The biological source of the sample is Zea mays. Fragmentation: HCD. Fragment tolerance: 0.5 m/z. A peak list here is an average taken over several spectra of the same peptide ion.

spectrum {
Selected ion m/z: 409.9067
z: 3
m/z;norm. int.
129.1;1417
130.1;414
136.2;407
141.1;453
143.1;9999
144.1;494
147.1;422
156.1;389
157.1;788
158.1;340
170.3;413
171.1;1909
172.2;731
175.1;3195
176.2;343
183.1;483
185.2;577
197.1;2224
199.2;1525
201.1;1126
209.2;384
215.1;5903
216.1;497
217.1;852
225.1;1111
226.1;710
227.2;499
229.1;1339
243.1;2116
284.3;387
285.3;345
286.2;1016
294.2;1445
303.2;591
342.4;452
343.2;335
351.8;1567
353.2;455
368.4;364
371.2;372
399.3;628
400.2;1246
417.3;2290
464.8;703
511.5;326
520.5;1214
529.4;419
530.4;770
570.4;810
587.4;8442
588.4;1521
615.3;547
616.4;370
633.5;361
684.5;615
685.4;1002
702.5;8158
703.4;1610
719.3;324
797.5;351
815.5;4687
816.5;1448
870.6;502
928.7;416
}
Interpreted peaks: 143.1: a2, 157.1: y1-H2O, 171.1: b2, 175.1: y1, 209.2: y3++, 286.2: y2-NH3, 294.2: y5++, 303.2: y2, 351.8: y6++, 400.2: y3-NH3, 417.3: y3, 464.8: y8++, 520.5: y9-H2O++, 529.4: y9++, 530.4: y4, 587.4: y5, 588.4: y5 M+1, 684.5: y6-H2O, 685.4: y6-NH3, 702.5: y6, 703.4: y6 M+1, 797.5: y7-H2O, 815.5: y7, 816.5: y7 M+1, 928.7: y8
Top candidate: AVELLDGINKR (secure, 99%)
Chemical formula: C53H94N16O17
Share of listed intensity explained: 64%
Backbone bonds with an ion: 9 of 10
Residues whose order the peaks leave open: A1-V2